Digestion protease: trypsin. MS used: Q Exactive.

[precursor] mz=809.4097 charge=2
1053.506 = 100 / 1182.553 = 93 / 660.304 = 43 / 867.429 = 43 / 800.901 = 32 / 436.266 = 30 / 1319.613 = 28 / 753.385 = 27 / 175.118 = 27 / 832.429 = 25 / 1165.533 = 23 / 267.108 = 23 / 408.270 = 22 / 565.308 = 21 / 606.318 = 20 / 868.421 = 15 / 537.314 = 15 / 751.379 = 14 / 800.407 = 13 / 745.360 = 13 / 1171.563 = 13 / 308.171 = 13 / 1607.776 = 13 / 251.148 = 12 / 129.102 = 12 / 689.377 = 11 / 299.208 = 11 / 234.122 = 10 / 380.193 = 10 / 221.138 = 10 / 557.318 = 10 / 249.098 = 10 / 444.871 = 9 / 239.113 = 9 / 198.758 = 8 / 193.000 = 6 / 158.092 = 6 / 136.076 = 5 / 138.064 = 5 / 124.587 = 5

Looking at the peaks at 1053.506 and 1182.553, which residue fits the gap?
For a gap of 129.047, the match is glutamate (E), with residue mass 129.043.

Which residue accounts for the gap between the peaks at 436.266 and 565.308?
The step is 129.042; glutamate (E) has residue mass 129.043 and matches it.

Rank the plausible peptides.
KGIHEWNFSASSVR (near certain)

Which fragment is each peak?
y1-17 at 158.092; y1 at 175.118; internal HE-28 at 239.113; internal HE-18 at 249.098; internal IH at 251.148; internal HE at 267.108; b3 at 299.208; internal GIH at 308.171; internal IHE at 380.193; a4 at 408.270; b4 at 436.266; a5 at 537.314; b5 at 565.308; y6 at 606.318; y11^2 at 660.304; y13^2 at 745.360; b6 at 751.379; y7 at 753.385; precursor-18^2 at 800.407; precursor-17^2 at 800.901; y8 at 867.429; y9 at 1053.506; y10-17 at 1165.533; y10 at 1182.553; y11 at 1319.613

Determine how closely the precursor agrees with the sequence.
Error -0.7 ppm vs. calculated m/z 809.4102.

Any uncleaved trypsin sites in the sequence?
1, namely after K1.

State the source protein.
mitogen-activated protein kinase kinase kinase (MAP3K5, A0A8C0M897), residues 589 to 602.

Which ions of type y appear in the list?
y1, y6, y7, y8, y9, y10, y11 and y13.